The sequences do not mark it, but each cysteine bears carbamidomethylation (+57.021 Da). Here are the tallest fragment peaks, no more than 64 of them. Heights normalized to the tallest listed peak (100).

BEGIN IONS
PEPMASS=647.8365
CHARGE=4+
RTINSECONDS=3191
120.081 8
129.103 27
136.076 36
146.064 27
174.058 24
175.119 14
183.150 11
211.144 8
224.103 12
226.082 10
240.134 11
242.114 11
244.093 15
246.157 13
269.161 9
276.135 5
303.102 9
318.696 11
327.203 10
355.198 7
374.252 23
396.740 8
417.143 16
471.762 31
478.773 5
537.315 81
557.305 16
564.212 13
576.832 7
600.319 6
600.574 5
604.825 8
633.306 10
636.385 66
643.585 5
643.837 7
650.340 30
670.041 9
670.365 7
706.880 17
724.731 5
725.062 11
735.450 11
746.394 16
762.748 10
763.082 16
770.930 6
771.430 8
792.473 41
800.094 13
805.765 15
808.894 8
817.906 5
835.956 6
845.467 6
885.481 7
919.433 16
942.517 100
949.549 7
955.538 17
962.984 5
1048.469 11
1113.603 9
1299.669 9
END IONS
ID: (+42.01)-MENFQKVEKIGEGTYGVVYKAR
Est. probability: 0.99
Molecular formula: C116H182N30O35S | Monoisotopic mass: 2587.3105 Da | Mass error: +2.5 ppm | Cleavages seen: 17 of 21 | From protein: Cyclin-dependent kinase 2 (CDK2, P24941) | Protein positions: 1-22 | Protein's organism: Homo sapiens | Observed mass: 2587.317 Da
Peak labels: 120.081 = imm. F, 136.076 = imm. Y, 146.064 = a1, 174.058 = b1, 175.119 = y1, 226.082 = internal EN-H2O, 244.093 = internal EN, 246.157 = y2, 269.161 = y4^2, 276.135 = internal FQ, 303.102 = b2, 318.696 = y5^2, 374.252 = y3, 396.740 = y7^2, 417.143 = b3, 537.315 = y4, 557.305 = y10^2, 564.212 = b4, 636.385 = y5, 643.585 = p-NH3^4, 643.837 = p-NH3^4 iso1, 650.340 = y12^2, 706.880 = y13^2, 724.731 = y19^3, 725.062 = y19^3 iso1, 735.450 = y6, 762.748 = y20^3, 763.082 = y20^3 iso1, 770.930 = y14^2, 771.430 = y14^2 iso1, 792.473 = y7, 805.765 = y21^3, 808.894 = b14-NH3^2, 919.433 = b7, 955.538 = y8, 1048.469 = b8, 1113.603 = y10, 1299.669 = y12

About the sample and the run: The material is from Homo sapiens. The protease used was trypsin. The data were collected using HCD fragmentation.